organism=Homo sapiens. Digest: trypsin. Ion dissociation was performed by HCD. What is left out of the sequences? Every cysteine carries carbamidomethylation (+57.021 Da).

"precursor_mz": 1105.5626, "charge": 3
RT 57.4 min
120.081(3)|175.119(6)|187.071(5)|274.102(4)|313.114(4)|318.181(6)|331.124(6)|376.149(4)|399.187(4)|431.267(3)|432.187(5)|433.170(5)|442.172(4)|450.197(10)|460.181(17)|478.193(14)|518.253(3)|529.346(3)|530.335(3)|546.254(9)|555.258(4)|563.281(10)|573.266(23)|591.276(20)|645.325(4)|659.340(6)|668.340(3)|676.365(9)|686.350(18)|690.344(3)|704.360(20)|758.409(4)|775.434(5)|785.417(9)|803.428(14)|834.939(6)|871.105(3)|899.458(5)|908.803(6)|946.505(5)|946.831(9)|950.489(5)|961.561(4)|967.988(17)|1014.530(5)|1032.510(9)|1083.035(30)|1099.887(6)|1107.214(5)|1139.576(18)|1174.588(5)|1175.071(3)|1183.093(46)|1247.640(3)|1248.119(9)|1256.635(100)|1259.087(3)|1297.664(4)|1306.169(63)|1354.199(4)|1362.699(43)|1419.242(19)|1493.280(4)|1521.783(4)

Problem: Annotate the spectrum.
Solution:
175.12 → y_1
529.35 → y_4
961.56 → y_7
834.94 → y_14^2
899.46 → y_15^2
967.99 → y_16^2
1032.51 → y_17^2
1083.04 → y_18^2
1139.58 → y_19^2
1183.09 → y_20^2
1256.64 → y_21^2
1306.17 → y_22^2
1362.70 → y_23^2
1419.24 → y_24^2
1014.53 → y_26^3
274.10 → b_3
331.12 → b_4
478.19 → b_5
591.28 → b_6
704.36 → b_7
803.43 → b_8
950.49 → b_9
1174.59 → y_20-17^2
1248.12 → y_21-17^2
1354.20 → y_23-17^2
313.11 → b_4-18
460.18 → b_5-18
573.27 → b_6-18
686.35 → b_7-18
785.42 → b_8-18
450.20 → a_5
563.28 → a_6
676.37 → a_7
775.43 → a_8
1099.89 → precursor-17^3
187.07 → int(GE)
318.18 → int(GFL)
431.27 → int(GFLL)
120.08 → immonium F

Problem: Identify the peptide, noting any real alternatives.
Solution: SGEGFLLVFSITEHESFTATAEFREQILR
Certainty: high, 99%